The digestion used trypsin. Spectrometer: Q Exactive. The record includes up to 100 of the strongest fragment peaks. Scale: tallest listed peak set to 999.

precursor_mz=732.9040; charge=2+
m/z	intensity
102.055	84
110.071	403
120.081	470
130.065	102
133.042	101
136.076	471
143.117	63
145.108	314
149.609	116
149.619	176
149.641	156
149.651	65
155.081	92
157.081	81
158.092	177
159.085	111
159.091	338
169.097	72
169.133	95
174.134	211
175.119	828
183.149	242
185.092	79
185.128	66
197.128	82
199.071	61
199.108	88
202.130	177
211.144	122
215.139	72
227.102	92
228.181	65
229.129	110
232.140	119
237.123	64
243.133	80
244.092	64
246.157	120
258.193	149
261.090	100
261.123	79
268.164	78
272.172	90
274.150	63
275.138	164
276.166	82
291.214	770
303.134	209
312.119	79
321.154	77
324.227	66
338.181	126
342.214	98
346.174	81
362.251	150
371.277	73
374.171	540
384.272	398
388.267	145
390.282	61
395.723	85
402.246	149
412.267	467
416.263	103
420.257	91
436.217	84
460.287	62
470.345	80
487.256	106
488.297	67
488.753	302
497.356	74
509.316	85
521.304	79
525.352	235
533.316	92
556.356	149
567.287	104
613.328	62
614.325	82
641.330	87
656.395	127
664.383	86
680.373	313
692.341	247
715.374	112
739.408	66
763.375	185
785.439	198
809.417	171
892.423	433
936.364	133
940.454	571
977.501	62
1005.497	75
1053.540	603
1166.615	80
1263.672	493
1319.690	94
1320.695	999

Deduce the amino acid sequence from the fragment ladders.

The precursor sits at m/z 732.9040 with charge 2+, so the neutral mass is 1463.793 Da.

Reading from the C-terminal end, the y series starts at water plus a proton (19.018):
y1 175.119: +156.101 = R
y2 338.181: +163.062 = Y
y4 567.287: +229.106 = possibly Q + T
y5 680.373: +113.086 = L/I
y6 809.417: +129.044 = E
y7 940.454: +131.037 = M
y8 1053.540: +113.086 = L/I
y9 1166.615: +113.075 = L/I
y10 1263.672: +97.057 = P
MH+ minus the last y ion: 201.13 = G with the terminal +144.10

Beginning at a proton (1.007), read the b ions from the N-terminus:
b1 202.130: +201.123 = G with the terminal +144.10
b3 412.267: +210.137 = possibly L/I + P
b4 525.352: +113.085 = L/I
b5 656.395: +131.043 = M
b6 785.439: +129.044 = E

Partial sequence: [iTRAQ4plex]-GPLLMEL[229.106]YR. Read L as L or I.

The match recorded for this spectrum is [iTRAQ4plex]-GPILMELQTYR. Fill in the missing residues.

229.106 Da is QT, whose residues add up to 229.106.
The whole peptide comes to 1463.793 Da, against 1463.793 measured.

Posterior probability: 99%
Assignments:
102.055: imm(E)
136.076: imm(Y)
145.108: intact tag
158.092: y1-NH3
174.134: a1
175.119: y1
202.130: b1
321.154: y2-NH3
324.227: PIL internal
338.181: y2
374.171: LME internal
384.272: a3
412.267: b3
487.256: ILME internal
497.356: a4
525.352: b4
567.287: y4
656.395: b5
680.373: y5
785.439: b6
809.417: y6
940.454: y7
1053.540: y8
1166.615: y9
1263.672: y10